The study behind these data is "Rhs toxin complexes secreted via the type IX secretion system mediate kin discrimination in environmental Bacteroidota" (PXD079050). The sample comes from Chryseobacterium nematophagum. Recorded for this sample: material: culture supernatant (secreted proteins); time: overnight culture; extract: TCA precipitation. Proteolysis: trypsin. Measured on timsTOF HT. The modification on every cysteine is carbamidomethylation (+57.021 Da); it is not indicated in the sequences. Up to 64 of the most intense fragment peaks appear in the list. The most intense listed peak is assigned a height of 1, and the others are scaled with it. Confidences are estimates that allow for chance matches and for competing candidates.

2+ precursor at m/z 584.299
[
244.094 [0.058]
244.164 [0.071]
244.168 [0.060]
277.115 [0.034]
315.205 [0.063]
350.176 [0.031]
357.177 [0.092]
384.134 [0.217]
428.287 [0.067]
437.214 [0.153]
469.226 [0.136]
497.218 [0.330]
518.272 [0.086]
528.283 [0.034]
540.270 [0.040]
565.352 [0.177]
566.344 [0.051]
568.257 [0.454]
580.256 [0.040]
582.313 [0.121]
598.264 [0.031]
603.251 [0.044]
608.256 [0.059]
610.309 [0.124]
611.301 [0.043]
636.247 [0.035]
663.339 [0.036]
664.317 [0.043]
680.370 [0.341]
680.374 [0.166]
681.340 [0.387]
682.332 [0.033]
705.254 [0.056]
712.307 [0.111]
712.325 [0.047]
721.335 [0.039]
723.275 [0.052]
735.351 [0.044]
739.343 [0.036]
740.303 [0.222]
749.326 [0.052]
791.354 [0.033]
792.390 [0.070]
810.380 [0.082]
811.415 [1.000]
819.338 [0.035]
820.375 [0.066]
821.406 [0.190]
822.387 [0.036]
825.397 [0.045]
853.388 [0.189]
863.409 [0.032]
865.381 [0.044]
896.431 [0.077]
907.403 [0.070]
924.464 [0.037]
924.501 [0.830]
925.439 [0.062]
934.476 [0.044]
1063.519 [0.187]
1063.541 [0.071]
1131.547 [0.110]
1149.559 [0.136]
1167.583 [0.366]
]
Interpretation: NEIMDHLAPK 0.99
Modifications: none
Elemental formula: C50H82N14O16S
Share of listed intensity explained: 55%
Bonds covered: 7 of 9
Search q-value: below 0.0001
Source protein: Glutamate-1-semialdehyde 2,1-aminomutase (hemL, A0A3M7TFZ2)
Organism: Chryseobacterium nematophagum
Observed mass: 1166.583 Da
Stretches of unproven order: N1-E2, P9-K10
Marked peaks: {"244.164": "y2 +PK", "315.205": "y3 +A", "428.287": "y4 +L", "565.352": "y5 +H", "680.374": "y6 +D", "811.415": "y7 +M", "924.501": "y8 +I", "244.094": "b2 +NE", "357.177": "b3 +I", "603.251": "b5 +MD", "740.303": "b6 +H", "853.388": "b7 +L", "663.339": "y6-NH3", "518.272": "y9-H2O^2+", "723.275": "b6-NH3", "907.403": "b8-NH3", "712.307": "a6", "825.397": "a7", "1167.583": "prec", "384.134": "internal-MDH", "437.214": "internal-DHLA", "497.218": "internal-IMDH"}